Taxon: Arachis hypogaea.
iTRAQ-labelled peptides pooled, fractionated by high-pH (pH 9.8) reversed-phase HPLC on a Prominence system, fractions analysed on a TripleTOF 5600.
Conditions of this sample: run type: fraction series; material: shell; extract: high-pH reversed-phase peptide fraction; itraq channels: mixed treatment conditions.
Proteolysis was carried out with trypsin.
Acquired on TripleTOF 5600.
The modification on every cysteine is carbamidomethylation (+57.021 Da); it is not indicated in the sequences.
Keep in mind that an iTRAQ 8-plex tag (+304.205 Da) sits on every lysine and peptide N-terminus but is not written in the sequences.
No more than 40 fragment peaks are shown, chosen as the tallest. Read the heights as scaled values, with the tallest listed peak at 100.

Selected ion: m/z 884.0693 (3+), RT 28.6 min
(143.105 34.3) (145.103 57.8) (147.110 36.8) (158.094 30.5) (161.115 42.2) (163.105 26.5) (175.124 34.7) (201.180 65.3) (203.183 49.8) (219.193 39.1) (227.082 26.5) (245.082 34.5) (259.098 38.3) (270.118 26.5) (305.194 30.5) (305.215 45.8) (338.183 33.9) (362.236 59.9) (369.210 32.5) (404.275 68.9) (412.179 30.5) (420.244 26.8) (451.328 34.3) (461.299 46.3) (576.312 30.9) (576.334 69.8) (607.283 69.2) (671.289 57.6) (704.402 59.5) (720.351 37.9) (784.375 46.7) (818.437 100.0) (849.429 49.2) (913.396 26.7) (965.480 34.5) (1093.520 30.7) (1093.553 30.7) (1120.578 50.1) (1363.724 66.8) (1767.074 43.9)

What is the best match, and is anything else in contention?
GVDQNFQDEEGTLEIGM(ox)EYR
Assignment confidence: 0.99
Next best: -

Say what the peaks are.
158.094 = y1-NH3; 305.215 = intact tag; 338.183 = y2; 362.236 = b1; 461.299 = b2; 576.334 = b3; 607.283 = y5-CH4SO; 671.289 = y5; 704.402 = b4; 784.375 = y6; 818.437 = b5; 913.396 = y7; 1093.553 = b7; 1120.578 = y10-CH4SO

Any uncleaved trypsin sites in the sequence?
No site was missed.